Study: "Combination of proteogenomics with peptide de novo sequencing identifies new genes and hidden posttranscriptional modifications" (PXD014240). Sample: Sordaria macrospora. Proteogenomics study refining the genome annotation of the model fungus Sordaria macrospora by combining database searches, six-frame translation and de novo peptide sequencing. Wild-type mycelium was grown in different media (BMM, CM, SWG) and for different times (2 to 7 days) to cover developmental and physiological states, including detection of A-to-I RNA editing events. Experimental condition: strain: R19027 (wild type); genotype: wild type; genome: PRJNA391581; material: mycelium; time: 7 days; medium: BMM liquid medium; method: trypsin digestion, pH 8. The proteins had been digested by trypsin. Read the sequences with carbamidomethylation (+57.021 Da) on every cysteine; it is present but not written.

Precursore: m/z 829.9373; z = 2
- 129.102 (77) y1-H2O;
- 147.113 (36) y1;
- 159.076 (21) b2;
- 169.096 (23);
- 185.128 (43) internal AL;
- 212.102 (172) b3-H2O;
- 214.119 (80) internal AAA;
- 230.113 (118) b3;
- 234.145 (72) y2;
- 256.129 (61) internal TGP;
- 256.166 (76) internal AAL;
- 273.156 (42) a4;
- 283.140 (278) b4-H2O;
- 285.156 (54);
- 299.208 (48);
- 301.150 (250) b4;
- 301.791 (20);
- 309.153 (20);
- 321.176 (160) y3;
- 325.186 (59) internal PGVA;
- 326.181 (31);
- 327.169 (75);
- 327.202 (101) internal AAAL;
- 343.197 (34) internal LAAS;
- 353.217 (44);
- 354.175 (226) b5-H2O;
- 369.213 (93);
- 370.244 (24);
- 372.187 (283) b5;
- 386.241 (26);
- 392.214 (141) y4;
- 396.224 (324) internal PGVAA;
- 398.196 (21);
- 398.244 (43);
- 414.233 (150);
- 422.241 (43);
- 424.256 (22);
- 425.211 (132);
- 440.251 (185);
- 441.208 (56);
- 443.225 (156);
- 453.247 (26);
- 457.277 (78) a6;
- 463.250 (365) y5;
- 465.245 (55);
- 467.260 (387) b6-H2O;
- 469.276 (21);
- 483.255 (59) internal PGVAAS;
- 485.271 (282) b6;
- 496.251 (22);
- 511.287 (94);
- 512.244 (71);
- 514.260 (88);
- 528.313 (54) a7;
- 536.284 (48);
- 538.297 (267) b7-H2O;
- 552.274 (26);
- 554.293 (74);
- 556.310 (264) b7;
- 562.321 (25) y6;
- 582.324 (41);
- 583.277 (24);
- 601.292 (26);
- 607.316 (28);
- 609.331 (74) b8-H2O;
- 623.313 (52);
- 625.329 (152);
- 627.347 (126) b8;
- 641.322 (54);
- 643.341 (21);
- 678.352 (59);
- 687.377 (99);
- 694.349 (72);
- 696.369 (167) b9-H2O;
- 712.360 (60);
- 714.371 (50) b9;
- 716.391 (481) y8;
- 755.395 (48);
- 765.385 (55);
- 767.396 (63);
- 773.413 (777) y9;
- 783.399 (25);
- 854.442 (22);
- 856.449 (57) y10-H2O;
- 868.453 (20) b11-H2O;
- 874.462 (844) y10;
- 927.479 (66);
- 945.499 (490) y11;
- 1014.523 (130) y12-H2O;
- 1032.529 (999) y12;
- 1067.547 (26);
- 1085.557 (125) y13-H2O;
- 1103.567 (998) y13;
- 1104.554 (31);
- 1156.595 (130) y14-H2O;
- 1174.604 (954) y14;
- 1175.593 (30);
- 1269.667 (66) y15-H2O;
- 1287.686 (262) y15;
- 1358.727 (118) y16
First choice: ASAAALAASATGPGVAASSK
Conf.: confident
PTMs: none | Bond coverage: 17 of 19 | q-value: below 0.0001 | Protein match: Uncharacterized protein (SMACR_05203, A0A8S8ZNV6) | Residues: 48-67 | Precursor neutral mass: 1657.860 Da | Residues the ladder does not order: A1-S2, P13-G14